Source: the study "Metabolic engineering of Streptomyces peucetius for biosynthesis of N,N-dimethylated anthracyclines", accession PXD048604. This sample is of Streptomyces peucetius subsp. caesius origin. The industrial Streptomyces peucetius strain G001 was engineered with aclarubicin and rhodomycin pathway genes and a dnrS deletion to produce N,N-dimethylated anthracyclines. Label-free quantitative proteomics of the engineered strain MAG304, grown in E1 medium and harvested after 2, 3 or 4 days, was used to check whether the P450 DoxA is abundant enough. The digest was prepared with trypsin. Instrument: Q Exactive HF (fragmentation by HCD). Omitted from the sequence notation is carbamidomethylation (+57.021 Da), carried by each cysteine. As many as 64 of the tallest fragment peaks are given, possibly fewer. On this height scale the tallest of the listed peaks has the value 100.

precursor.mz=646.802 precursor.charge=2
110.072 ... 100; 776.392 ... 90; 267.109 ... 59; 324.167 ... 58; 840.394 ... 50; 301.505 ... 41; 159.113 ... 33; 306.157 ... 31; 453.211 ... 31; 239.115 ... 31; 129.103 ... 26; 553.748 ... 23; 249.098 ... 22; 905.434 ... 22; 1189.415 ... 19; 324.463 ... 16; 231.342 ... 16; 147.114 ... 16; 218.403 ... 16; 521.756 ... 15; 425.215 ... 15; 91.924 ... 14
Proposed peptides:
1. SVHEPM[Oxidation]QTGYK (confidence 0.90)
PTMs: oxidation on M6
Chemical formula: C55H85N15O19S
Share of listed intensity explained: 84%
Cleavages seen: 4 of 10
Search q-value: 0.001
Protein: ATP synthase subunit alpha (atpA, A0ABY6IC07)
Residues: 145-155
Organism: Streptomyces peucetius
Measured neutral mass: 1291.589 Da
Stretches of unproven order: S1-V2, P5-Y10
Identified fragments: 147.11 is y1, 840.39 is y7, 553.75 is y9 2+, 324.17 is b3, 453.21 is b4, 129.10 is y1-H2O, 776.39 is y7-CH4SO, 905.43 is y8-CH4SO, 521.76 is y9-CH4SO 2+, 306.16 is b3-H2O, 159.11 is a2, 425.22 is a4, 239.12 is HE-CO internal, 249.10 is HE-H2O internal, 267.11 is HE internal, 110.07 is Imm-H